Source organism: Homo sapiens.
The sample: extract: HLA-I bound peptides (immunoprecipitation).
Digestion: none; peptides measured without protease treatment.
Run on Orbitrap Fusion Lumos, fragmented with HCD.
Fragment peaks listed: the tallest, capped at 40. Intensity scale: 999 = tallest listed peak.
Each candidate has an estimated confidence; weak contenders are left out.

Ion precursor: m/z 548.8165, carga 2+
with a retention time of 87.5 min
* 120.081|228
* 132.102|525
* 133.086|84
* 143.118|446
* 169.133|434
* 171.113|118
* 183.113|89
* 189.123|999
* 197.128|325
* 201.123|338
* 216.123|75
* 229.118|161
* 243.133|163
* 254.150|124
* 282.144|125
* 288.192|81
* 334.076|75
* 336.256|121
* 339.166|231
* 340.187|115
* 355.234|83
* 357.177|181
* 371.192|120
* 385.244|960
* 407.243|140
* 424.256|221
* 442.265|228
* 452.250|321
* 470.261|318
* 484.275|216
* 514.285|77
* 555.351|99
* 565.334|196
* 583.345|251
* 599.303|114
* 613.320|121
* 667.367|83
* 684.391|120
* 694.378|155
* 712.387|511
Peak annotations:
- y2, 189.123
- y4, 385.244
- y1, 132.102
- b7, 712.387
- int PV-CO, 169.133
- a2, 201.123
- int PV, 197.128
- b5-H2O, 452.250
- b5, 470.261
- b6, 583.345
- b4-H2O, 339.166
- a5, 442.265
- b6-H2O, 565.334
- b4, 357.177
- int LE, 243.133
- b2, 229.118
- b7-H2O, 694.378
- b3-H2O, 282.144
- int PVG, 254.150
- a7, 684.391
- y2-H2O, 171.113
- int LEP, 340.187
- a6, 555.351
- int AGIL, 355.234
- y3, 288.192
- y5, 514.285
Top candidate: EVAGILEPVGL
Confidence in the match: 0.99
Alternative assignments: none close
Mass error: +0.8 ppm | Bond coverage: 8 of 10 | From protein: Outer kinetochore KNL1 complex subunit ZWINT (ZWINT, O95229) | Location: 18-28 | Taxon: Homo sapiens | Observed mass: 1095.618 Da | Order taken from the database: E1-V2, A3-G4